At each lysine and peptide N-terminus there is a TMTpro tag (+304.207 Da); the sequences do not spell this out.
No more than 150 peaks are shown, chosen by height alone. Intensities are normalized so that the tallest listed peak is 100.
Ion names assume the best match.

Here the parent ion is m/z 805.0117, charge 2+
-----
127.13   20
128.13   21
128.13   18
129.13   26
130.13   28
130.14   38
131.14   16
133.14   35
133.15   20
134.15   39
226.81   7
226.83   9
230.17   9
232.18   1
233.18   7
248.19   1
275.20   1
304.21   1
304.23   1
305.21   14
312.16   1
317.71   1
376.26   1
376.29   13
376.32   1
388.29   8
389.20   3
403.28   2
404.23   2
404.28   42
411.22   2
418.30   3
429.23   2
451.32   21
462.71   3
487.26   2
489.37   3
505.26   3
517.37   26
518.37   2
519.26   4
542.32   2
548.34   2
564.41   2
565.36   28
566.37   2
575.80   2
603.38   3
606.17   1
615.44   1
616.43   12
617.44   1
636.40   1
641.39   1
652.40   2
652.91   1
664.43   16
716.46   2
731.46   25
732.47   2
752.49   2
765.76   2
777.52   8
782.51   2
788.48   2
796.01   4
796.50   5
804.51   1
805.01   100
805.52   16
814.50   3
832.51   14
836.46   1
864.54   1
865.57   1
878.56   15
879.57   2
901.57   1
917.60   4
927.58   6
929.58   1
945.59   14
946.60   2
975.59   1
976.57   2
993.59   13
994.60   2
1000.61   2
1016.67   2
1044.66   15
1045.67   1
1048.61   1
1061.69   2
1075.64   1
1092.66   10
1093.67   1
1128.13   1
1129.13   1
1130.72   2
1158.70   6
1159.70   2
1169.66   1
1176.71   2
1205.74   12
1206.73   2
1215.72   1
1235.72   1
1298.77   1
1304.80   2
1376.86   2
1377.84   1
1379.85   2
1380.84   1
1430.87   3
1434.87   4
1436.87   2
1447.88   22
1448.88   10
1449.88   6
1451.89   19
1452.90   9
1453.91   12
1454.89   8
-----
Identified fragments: 451.32 y1; 565.36 y2; 664.43 y3; 777.52 y4; 878.56 y5; 993.59 y6; 1092.66 y7; 1205.74 y8; 603.38 y8^2; 404.28 b1; 517.37 b2; 616.43 b3; 731.46 b4; 832.51 b5; 945.59 b6; 1044.66 b7; 1158.70 b8; 548.34 y2-17; 975.59 y6-18; 976.57 y6-17; 1075.64 y7-17; 814.50 b5-18; 927.58 b6-18; 376.29 a1; 489.37 a2; 804.51 a5; 917.60 a6; 1130.72 a8; 796.01 precursor-18^2; 796.50 precursor-17^2; 805.01 precursor^2; 429.23 internal IVDT; 305.21 intact tag; 127.13 tag reporter; 128.13 tag reporter; 128.13 tag reporter; 129.13 tag reporter; 130.13 tag reporter; 130.14 tag reporter; 131.14 tag reporter; 133.14 tag reporter; 133.15 tag reporter; 134.15 tag reporter; 518.37 b2 isotope; 566.37 y2 isotope; 617.44 b3 isotope; 732.47 b4 isotope; 805.52 precursor^2 isotope; 879.57 y5 isotope; 946.60 b6 isotope; 994.60 y6 isotope; 1045.67 b7 isotope; 1093.67 y7 isotope; 1159.70 b8 isotope
Matches: {"VIVDTLVNK": "near certain, 99%"}
Calculated monoisotopic mass: 1608.0107 Da | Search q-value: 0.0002 | Protein match: Protein translocase subunit SecD (secD, Q6MKZ2) | Protein positions: 548-556 | Protein's organism: Bdellovibrio bacteriovorus | Observed mass: 1608.009 Da | Residues the ladder does not order: none

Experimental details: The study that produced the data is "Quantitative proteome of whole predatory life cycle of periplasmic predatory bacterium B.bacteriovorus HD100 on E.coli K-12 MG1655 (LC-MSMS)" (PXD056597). Species of origin: Bdellovibrio bacteriovorus HD100. The peptides come from proteins digested with trypsin. The experiment used Orbitrap Fusion Lumos as its mass spectrometer.